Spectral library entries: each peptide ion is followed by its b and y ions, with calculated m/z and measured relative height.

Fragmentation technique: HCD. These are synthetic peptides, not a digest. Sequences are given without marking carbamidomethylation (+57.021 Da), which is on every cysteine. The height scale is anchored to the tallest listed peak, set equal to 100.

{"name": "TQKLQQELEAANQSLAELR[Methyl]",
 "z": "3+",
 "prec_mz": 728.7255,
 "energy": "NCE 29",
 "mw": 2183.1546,
 "productMz": [189.13,230.11,302.22,358.21,428.73,431.26,471.29,472.76,485.27,502.30,549.79,585.31,599.35,615.38,620.83,677.85,702.41,727.41,741.88,785.40,830.47,856.45,857.44,944.52,969.54,998.52,1015.55,1086.59,1098.58,1169.62,1215.63,1240.65],
 "i": [15,25,35,9,15,18,17,3,11,56,17,23,15,50,3,3,100,10,7,4,37,20,9,76,5,17,32,20,11,10,15,10],
 "assignment": ["y1","b2","y2","b3","b7++","y3","b4","y8++","b8++","y4","b9++","b10++","b5","y5","b11++","b12++","y6","b6","b13++","b14++","y7","b7","y15++","y8","b8","b18++","y9","y10","b9","b10","y11","b11"]}

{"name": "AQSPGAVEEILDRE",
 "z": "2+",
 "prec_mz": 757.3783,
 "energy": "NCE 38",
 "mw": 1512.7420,
 "productMz": [148.06,200.10,287.14,304.16,419.19,441.21,512.25,532.27,611.31,614.31,645.36,657.83,774.40,903.44,1002.51,1073.55,1130.57,1210.59,1227.62,1314.65],
 "i": [3,100,40,78,19,1,2,28,1,20,40,1,47,72,50,26,58,3,71,39],
 "assignment": ["y1","b2","b3","y2","y3","b5","b6","y4","b7","y11++","y5","y12++","y6","y7","y8","y9","y10","b12","y11","y12"]}

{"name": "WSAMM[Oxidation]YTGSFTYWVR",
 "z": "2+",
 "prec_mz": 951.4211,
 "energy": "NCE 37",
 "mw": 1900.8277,
 "productMz": [175.12,274.12,274.19,345.16,460.27,476.20,623.33,724.38,871.45,958.48,1015.50,1116.55,1279.61],
 "i": [52,24,8,24,25,4,27,25,20,22,100,90,83],
 "assignment": ["y1","b2","y2","b3","y3","b4","y4","y5","y6","y7","y8","y9","y10"]}

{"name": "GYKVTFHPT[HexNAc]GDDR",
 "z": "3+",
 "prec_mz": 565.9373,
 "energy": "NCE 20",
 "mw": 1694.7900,
 "productMz": [175.12,221.09,290.15,349.19,417.22,432.19,448.26,500.72,574.25,624.78,674.31,696.37,703.83,738.36,761.35,833.43,863.37],
 "i": [15,4,100,10,23,29,18,11,13,32,100,4,69,44,11,26,17],
 "assignment": ["y1","b2","y2","b3","b7++","y6++","b4","y7++","y8++","y9++","y10++","b6","b11++","y11++","b12++","b7","y6"]}

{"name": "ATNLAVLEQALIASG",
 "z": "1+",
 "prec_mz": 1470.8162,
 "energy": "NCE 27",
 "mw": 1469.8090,
 "productMz": [287.14,400.22,471.26,570.32,683.41,812.45,901.50,940.51,1011.55,1124.63,1237.72,1308.75,1395.78],
 "i": [2,4,11,19,20,23,2,26,100,72,33,13,3],
 "assignment": ["b3","b4","b5","b6","b7","b8","y9","b9","b10","b11","b12","b13","b14"]}

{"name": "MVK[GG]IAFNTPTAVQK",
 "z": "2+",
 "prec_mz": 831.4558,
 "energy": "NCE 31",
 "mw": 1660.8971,
 "productMz": [147.11,231.12,275.17,374.24,445.28,473.25,586.34,643.38,657.38,716.40,744.43,765.94,804.44,858.47,1005.54,1019.53,1076.57,1189.66,1431.80],
 "i": [7,5,16,11,6,64,20,46,8,30,21,3,5,27,45,6,100,59,5],
 "assignment": ["y1","b2","y2","y3","y4","b3","b4","y6","b5","y12++","y7","y13++","b6","y8","y9","b8","y10","y11","y12"]}

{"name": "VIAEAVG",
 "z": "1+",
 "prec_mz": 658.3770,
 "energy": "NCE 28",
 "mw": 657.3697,
 "productMz": [175.11,213.16,246.14,284.20,375.19,413.24,446.22,484.28,583.34],
 "i": [4,12,5,16,8,29,9,100,64],
 "assignment": ["y2","b2","y3","b3","y4","b4","y5","b5","b6"]}

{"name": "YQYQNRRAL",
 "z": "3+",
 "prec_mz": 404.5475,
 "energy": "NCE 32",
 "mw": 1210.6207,
 "productMz": [132.10,203.14,292.13,315.20,359.24,379.23,460.76,524.79],
 "i": [4,2,9,3,6,8,100,96],
 "assignment": ["y1","y2","b2","y5++","y3","y6++","y7++","y8++"]}